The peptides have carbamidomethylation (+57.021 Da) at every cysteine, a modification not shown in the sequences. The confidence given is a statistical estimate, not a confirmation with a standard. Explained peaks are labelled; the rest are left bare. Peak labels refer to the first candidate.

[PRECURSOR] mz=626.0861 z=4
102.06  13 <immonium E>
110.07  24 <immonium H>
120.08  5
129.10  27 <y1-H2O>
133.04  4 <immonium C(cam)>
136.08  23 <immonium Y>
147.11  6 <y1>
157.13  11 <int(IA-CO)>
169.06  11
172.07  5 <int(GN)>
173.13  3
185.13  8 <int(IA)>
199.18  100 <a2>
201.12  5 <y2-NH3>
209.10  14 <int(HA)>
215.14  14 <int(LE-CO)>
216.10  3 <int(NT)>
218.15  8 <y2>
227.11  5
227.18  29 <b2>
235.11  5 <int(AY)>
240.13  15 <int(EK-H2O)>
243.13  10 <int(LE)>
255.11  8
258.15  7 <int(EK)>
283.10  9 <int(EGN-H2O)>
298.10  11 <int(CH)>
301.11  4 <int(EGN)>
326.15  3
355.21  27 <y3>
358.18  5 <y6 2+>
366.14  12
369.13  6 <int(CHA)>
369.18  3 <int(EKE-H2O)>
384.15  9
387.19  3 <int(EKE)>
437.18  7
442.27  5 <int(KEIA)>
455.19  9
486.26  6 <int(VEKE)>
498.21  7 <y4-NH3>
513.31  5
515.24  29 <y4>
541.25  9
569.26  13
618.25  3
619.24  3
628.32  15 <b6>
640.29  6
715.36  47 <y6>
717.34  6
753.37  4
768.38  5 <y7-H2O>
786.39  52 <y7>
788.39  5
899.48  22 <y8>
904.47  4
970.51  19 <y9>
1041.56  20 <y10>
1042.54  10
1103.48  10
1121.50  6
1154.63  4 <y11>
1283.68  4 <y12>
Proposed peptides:
  LLEGNTAYVEKEIAALASLCHAK (confidence 99%)
Chemical formula: C110H181N29O35S
Precursor error: +6.3 ppm
Bond coverage: 13 of 22
Protein: Deoxyribose-phosphate aldolase (deoC, A0AA87NRG5)
Position in protein: 97-119
Order taken from the database: E3-T6, A7-K11, S18-L19

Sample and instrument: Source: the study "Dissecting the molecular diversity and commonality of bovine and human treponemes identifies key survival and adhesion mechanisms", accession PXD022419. Conditions of this sample: material: cell pellet. enzyme=trypsin. Instrument: Q Exactive.